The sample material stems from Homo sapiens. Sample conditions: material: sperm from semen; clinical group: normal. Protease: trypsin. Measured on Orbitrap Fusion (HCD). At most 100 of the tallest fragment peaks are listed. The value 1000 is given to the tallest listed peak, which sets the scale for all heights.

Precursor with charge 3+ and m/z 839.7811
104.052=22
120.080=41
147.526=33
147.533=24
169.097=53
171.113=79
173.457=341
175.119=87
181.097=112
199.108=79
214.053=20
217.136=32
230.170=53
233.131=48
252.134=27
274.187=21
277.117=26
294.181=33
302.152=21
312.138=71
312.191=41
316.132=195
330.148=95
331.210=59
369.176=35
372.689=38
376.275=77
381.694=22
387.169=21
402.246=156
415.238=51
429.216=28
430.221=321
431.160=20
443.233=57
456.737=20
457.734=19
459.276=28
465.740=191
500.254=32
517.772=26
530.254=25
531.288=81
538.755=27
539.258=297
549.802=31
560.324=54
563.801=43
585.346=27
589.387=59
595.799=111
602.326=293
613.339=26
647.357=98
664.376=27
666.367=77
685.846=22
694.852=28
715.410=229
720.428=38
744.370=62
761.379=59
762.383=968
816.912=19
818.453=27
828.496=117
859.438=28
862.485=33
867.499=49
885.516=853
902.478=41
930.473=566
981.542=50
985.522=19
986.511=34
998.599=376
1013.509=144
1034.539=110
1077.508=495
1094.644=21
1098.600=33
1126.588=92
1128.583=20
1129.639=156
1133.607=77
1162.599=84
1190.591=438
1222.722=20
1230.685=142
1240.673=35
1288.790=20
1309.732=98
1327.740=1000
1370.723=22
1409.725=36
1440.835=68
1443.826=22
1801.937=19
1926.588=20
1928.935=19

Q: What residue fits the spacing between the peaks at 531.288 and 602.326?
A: For a gap of 71.038, the match is alanine (A), with residue mass 71.037.

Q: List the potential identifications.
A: [+229.1629]-TQTSDPAM[+15.9949]LPTMIGLLAEAGVR
Estimated probability: 99%
Runners-up: none

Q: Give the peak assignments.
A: [(1327.740, "y13"), (762.383, "b5"), (885.516, "y9"), (930.473, "b7"), (1077.508, "b8"), (1190.591, "b9"), (998.599, "y10"), (602.326, "y6"), (715.410, "y7"), (316.132, "int. PAM[+15.9949]"), (402.246, "y4"), (1129.639, "y11"), (1013.509, "b8-CH4SO"), (1230.685, "y12"), (828.496, "y8"), (181.097, "int. PT-H2O"), (1309.732, "y13-H2O"), (647.357, "b4"), (330.148, "int. PTM"), (1126.588, "b9-CH4SO"), (175.119, "y1"), (1162.599, "a9"), (531.288, "y5"), (199.108, "int. PT"), (171.113, "int. IG"), (312.138, "int. PTM-H2O"), (1440.835, "y14"), (744.370, "b5-H2O"), (331.210, "y3"), (443.233, "int. LPTM"), (560.324, "b3"), (230.170, "intact tag"), (169.097, "int. PA"), (415.238, "int. MIGL"), (867.499, "y9-H2O"), (312.191, "int. LPT"), (902.478, "a7"), (294.181, "int. LPT-H2O"), (500.254, "int. PTMIG"), (859.438, "b6"), (429.216, "int. PAM[+15.9949]L"), (459.276, "b2"), (818.453, "p-CH4SO^3"), (664.376, "y13^2"), (613.339, "int. PTMIGL"), (104.052, "imm. M"), (274.187, "y2"), (302.152, "int. MIG"), (431.160, "int. DPAM[+15.9949]")]

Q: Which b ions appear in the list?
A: b2, b3, b4, b5, b6, b7, b8 and b9.

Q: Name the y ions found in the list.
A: y1, y2, y3, y4, y5, y6, y7, y8, y9, y10, y11, y12, y13 and y14.

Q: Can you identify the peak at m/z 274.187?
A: The signal at m/z 274.187 corresponds to y2, namely the last 2 residues (VR), charge 1+.

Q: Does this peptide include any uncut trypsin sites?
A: There are none.